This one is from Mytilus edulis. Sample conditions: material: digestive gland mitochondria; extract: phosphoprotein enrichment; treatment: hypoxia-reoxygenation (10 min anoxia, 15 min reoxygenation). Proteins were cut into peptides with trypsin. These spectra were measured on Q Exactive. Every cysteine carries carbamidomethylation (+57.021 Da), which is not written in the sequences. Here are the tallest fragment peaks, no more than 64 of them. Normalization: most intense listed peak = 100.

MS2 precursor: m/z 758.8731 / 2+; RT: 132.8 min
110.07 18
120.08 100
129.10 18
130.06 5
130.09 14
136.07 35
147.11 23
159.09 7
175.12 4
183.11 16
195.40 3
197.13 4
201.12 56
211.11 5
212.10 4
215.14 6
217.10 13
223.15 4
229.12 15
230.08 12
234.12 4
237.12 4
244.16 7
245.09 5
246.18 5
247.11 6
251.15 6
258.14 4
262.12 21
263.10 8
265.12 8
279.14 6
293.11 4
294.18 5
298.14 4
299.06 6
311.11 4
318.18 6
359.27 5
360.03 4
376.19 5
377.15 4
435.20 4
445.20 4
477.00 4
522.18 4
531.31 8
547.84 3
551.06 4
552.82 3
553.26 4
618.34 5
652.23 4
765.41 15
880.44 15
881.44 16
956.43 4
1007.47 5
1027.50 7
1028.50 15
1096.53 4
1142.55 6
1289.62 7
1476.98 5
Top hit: EVFNFDFSGDLVK, probability 99%
Modified residues: none
Matched intensity: 54%
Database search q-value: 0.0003
Organism: Mytilus edulis
Observed mass: 1515.732 Da
Matched peaks: imm F (120.08), y(1)-H2O (129.10), y(1)-NH3 (130.09), y(1) (147.11), a(2) (201.12), b(2)-H2O (211.11), b(2) (229.12), int. FN-CO (234.12), y(2) (246.18), int. FN (262.12), int. FD (263.10), y(3) (359.27), b(3) (376.19), int. NFD (377.15), y(5) (531.31), y(6) (618.34), y(7) (765.41), y(8) (880.44), y(8) M+1 (881.44), y(9) (1027.50)